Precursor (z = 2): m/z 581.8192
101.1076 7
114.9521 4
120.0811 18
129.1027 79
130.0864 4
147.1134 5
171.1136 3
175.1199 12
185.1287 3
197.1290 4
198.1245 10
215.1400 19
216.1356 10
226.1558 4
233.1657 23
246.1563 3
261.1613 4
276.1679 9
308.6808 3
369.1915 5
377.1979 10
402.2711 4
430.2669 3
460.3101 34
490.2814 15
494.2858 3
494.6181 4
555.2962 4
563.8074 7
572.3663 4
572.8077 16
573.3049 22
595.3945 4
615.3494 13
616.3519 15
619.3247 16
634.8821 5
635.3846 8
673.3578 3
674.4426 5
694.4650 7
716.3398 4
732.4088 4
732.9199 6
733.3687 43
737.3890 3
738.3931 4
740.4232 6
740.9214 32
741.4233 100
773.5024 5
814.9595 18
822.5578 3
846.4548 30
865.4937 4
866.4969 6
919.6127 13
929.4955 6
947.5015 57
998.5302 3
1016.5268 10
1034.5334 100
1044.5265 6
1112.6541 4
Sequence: KSTLNEIMAR 99%
Modifications: none
Elemental formula: C48H87N15O16S
Error: +5.4 ppm
Share of listed intensity explained: 45%
Backbone bonds with an ion: 9 of 9
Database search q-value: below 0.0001
Protein match: Amino acid ABC transporter, periplasmic amino acid-binding protein (DVU_0966, Q72DG3)
Position in protein: 30-39
Protein's organism: Nitratidesulfovibrio vulgaris
Residues whose order the peaks leave open: none
Identified fragments: y1 = 175.1199 | y2 = 246.1563 | y3 = 377.1979 | y4 = 490.2814 | y5 = 619.3247 | y6 = 733.3687 | y7 = 846.4548 | y8 = 947.5015 | y9 = 1034.5334 | b2 = 216.1356 | b4 = 430.2669 | b6 = 673.3578 | y6-NH3 = 716.3398 | y8-H2O = 929.4955 | y9-H2O = 1016.5268 | b2-H2O = 198.1245 | a1 = 101.1076 | a4 = 402.2711 | parent-H2O 2+ = 572.8077 | parent-NH3 2+ = 573.3049 | internal-TL-H2O = 197.1290 | internal-TL = 215.1400

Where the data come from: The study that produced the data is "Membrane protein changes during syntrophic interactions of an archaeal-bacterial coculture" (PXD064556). Species listed for the study: Nitratidesulfovibrio vulgaris str. Hildenborough and Methanococcus maripaludis S2. The sample: material: whole cells; medium: CCMA medium, anaerobic, 37 °C; time: stationary phase. Proteolytic enzyme: trypsin. Precursors were fragmented using HCD; instrument: Orbitrap Exploris 480.